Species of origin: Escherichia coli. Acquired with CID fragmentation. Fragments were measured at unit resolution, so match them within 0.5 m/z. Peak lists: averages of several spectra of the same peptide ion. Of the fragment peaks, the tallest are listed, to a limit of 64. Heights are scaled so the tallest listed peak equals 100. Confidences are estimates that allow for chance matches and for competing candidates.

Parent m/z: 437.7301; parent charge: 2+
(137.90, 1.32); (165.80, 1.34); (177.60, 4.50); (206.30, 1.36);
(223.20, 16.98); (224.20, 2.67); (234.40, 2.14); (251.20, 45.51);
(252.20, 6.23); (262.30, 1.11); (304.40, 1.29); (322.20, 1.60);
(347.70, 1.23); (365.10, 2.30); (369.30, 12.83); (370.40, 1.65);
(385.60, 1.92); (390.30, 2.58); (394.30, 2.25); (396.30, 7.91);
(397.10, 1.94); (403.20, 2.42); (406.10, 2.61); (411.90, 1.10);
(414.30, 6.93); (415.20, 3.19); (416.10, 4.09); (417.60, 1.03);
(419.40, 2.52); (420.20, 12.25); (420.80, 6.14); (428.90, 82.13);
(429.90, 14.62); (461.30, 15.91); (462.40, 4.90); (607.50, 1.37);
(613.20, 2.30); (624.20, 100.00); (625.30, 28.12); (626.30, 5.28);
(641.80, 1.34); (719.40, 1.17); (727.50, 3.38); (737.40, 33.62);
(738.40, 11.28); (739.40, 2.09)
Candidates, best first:
- HLYAQSR - very strong, 99%
Modifications: none
Calculated monoisotopic mass: 873.4457 Da
Intensity explained: 79%
Organism: Escherichia coli
Order taken from the database: Q5-R7
What each peak is:
m/z 390.30: y3
m/z 461.30: y4
m/z 624.20: y5
m/z 737.40: y6
m/z 369.30: y6^2
m/z 251.20: b2
m/z 414.30: b3
m/z 396.30: b3-H2O
m/z 223.20: a2
m/z 428.90: prec-H2O^2
m/z 397.10: b3-H2O isotope
m/z 462.40: y4 isotope
m/z 625.30: y5 isotope
m/z 738.40: y6 isotope